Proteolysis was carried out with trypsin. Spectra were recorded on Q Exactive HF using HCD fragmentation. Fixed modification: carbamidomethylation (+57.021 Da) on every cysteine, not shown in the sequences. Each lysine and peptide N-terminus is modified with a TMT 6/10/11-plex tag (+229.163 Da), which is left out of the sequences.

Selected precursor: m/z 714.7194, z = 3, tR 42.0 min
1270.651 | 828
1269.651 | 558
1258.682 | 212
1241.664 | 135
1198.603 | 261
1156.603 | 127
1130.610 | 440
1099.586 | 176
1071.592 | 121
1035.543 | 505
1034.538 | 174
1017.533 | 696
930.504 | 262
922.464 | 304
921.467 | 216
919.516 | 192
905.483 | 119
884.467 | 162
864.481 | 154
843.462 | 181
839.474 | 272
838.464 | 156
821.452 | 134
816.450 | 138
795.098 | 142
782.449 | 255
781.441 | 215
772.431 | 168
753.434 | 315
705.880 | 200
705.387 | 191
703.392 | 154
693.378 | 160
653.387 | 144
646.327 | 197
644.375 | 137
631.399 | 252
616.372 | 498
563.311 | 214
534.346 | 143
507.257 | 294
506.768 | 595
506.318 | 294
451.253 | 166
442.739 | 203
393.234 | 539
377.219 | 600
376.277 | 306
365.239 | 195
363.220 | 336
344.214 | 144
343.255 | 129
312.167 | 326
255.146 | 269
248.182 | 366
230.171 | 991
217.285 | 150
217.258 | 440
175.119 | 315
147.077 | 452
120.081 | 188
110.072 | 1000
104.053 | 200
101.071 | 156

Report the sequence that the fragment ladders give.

The precursor sits at m/z 714.7194 with charge 3+, so the neutral mass is 2141.136 Da.

The y ladder begins at 19.018 (water plus a proton) and is read from the C-terminus:
y1 175.119: +156.101 = R
y 644.375: +469.256 = an unread stretch
y 772.431: +128.056 = Q
y 843.462: +71.031 = A
y 930.504: +87.042 = S
y 1017.533: +87.029 = S
y 1130.610: +113.077 = L/I
y 1258.682: +128.072 = Q
End of the y ladder to MH+: 883.46 = an unread stretch

b ladder as read from the N-terminus, with a proton (1.007) as the base:
b1 343.255: +342.248 = L/I with the terminal +229.16
b3 616.372: +273.117 = a gap that could be C(+57.02) + L/I, or S + W
b4 753.434: +137.062 = H
b5 884.467: +131.033 = M

Partial sequence: L{273.117}HMQLSSAQ{469.256}R. Leu and Ile weigh the same, so both are written L.

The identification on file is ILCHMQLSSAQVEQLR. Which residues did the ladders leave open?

273.117: LC[+57.0215], 273.115 by calculation
469.256: VEQL, 469.254 by calculation
The whole peptide comes to 2141.129 Da, against 2141.136 measured.

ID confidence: high
Peaks accounted for: [(101.071, "Imm-Q"), (104.053, "Imm-M"), (110.072, "Imm-H"), (175.119, "y1"), (230.171, "cleaved tag"), (343.255, "b1"), (377.219, "b4²⁺"), (442.739, "b5²⁺"), (506.768, "b6²⁺"), (563.311, "b7²⁺"), (616.372, "b3"), (644.375, "y5"), (753.434, "b4"), (772.431, "y6"), (843.462, "y7"), (884.467, "b5"), (930.504, "y8"), (1017.533, "y9"), (1130.610, "y10"), (1241.664, "y11-NH3"), (1258.682, "y11")]